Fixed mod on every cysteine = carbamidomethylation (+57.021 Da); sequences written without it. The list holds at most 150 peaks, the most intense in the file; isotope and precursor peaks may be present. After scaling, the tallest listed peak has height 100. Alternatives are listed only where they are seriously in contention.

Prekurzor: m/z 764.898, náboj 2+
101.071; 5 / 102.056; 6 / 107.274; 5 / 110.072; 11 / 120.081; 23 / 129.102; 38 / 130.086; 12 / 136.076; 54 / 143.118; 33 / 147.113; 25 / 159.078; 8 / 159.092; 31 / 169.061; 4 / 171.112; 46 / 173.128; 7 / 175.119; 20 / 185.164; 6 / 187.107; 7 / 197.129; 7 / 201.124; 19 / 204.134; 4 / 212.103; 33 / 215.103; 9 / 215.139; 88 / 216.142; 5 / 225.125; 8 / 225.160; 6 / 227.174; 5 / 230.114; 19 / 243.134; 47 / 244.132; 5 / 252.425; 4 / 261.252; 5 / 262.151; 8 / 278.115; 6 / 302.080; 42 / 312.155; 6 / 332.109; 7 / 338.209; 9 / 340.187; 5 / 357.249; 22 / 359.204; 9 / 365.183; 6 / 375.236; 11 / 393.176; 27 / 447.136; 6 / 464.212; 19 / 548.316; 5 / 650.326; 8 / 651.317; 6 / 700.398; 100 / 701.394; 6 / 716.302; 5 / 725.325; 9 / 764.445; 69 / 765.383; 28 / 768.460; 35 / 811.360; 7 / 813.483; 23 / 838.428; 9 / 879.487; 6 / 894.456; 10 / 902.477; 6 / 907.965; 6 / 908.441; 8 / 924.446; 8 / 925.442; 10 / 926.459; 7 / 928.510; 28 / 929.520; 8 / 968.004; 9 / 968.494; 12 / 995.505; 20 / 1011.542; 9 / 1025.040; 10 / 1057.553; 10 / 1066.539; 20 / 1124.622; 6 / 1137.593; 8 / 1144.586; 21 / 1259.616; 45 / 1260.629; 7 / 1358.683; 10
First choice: GIVDSEDLPLN[+0.9840]ISR
Posterior probability: 0.95
PTMs: deamidation on N11; Calculated mass: 1527.7781 Da; Share of listed intensity explained: 29%; Cleavages seen: 10 of 13; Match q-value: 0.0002; Order not fixed by the main ion series: G1-I2, P9-N11
Labelled peaks:
- Imm-E, 102.056
- a2, 143.118
- b2, 171.112
- y1, 175.119
- y2, 262.151
- internal DSE, 332.109
- y3, 375.236
- internal DSED, 447.136
- y6, 700.398
- b7, 716.302
- y7, 813.483
- b9-H2O, 908.441
- y8, 928.510
- y8 isotope, 929.520
- y9, 1057.553
- y10, 1144.586
- y11, 1259.616
- y11 isotope, 1260.629
- y12, 1358.683

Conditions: Derived from Arabidopsis thaliana. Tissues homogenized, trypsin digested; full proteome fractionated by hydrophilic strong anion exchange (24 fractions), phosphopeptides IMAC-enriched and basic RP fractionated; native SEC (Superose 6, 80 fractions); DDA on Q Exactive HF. The sample: strain: Columbia-0; genotype: wild type. The proteins had been digested by trypsin. For these measurements the instrument was Q Exactive HF and fragmentation was done by HCD.